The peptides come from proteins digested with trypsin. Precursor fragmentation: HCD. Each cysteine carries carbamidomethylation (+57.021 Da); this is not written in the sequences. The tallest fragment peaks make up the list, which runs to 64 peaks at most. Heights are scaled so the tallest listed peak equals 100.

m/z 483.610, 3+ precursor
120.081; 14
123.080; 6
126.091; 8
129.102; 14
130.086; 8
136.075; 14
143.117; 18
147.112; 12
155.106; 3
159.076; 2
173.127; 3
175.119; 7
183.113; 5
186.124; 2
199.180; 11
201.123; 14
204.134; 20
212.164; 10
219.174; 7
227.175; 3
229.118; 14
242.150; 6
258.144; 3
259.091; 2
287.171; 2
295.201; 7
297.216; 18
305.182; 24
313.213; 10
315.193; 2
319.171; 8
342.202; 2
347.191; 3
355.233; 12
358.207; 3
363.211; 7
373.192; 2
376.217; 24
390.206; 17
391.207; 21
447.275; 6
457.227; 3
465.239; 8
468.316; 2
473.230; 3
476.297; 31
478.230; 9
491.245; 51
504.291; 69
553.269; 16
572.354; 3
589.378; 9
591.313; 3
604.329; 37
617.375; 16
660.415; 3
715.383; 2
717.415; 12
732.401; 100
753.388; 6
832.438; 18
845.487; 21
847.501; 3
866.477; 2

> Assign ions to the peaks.
m/z 732.40: b6
m/z 504.29: b4
m/z 491.25: y5
m/z 604.33: y6
m/z 476.30: a4
m/z 376.22: y4
m/z 305.18: y3
m/z 391.21: b3
m/z 845.49: b7
m/z 204.13: y2
m/z 832.44: y8
m/z 617.38: b5
m/z 201.12: internal LD-CO
m/z 229.12: internal LD
m/z 129.10: y1-H2O
m/z 120.08: imm(F)
m/z 717.42: y7
m/z 147.11: y1
m/z 199.18: internal LL-CO
m/z 589.38: a5
m/z 130.09: y1-NH3
m/z 363.21: a3
m/z 227.18: internal LL
m/z 473.23: y5-H2O
m/z 457.23: internal DLLN(deam)
m/z 358.21: y4-H2O
m/z 159.08: internal TG
m/z 373.19: b3-H2O
m/z 287.17: y3-H2O
m/z 342.20: internal LLD
m/z 715.38: b6-NH3
m/z 186.12: y2-H2O

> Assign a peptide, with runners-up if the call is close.
1. RSFLLDLLN(deam)ATGK, probability 90%

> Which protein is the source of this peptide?
ATP-dependent RNA helicase DDX3X (DDX3X, O00571), residues 428 to 440.